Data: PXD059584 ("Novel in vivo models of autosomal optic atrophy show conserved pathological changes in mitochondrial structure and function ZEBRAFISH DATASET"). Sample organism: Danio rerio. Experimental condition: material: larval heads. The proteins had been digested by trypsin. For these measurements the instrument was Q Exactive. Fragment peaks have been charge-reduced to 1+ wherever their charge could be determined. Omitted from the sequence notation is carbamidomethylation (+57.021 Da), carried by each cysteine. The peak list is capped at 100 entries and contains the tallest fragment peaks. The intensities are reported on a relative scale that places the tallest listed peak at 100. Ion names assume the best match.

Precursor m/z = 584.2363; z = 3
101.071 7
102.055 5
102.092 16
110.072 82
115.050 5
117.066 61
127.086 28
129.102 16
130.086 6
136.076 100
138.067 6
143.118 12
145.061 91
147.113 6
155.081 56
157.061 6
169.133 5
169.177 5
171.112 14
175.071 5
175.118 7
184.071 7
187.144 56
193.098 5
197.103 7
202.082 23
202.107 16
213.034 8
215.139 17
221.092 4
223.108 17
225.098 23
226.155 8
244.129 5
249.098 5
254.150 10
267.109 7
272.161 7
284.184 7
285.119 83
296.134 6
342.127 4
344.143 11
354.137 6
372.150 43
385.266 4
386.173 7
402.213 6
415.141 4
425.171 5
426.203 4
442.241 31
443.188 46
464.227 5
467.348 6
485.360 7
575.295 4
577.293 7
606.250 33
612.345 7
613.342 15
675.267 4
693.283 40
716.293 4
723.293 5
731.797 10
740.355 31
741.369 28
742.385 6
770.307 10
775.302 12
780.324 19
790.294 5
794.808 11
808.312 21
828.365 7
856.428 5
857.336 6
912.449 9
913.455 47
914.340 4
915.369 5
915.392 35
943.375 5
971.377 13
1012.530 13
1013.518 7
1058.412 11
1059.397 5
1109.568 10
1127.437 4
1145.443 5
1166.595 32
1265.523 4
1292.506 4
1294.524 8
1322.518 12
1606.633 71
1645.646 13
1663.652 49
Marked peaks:
  285.119 y2 +HE
  372.150 y3 +S
  443.188 y4 +A
  606.250 y5 +Y
  693.283 y6 +S
  808.312 y7 +D
  971.377 y8 +Y
  731.797 y12^2
  775.302 y13^2 +S
  1606.633 y14 +G
  1663.652 y15 +G
  145.061 b2 +SG
  202.082 b3 +G
  723.293 b7
  780.324 b8 +G
  943.375 b9 +Y
  1058.412 b10 +D
  1145.443 b11 +S
  267.109 y2-H2O
  354.137 y3-H2O
  425.171 y4-H2O
  675.267 y6-H2O
  790.294 y7-H2O
  794.808 y14-H2O^2
  1645.646 y15-H2O
  184.071 b3-H2O
  1127.437 b11-H2O
  117.066 a2
  915.392 a9
  115.050 int(GG)
  193.098 int(GY-CO)
  197.103 int(SH-CO)
  221.092 int(GY)
  225.098 int(SH)
  296.134 int(ASH)
  464.227 int(GSYR)
  102.055 immonium E
  110.072 immonium H
  136.076 immonium Y
Peptide candidates:
1. SGGSYRDGYDSYASHE | 99%
PTMs: none; Precursor mass error: +0.2 ppm; Intensity explained: 57%; Bond coverage: 12 of 15; Protein match: Cold inducible RNA binding protein b isoform X1 (cirbpb, A0AC58IF24)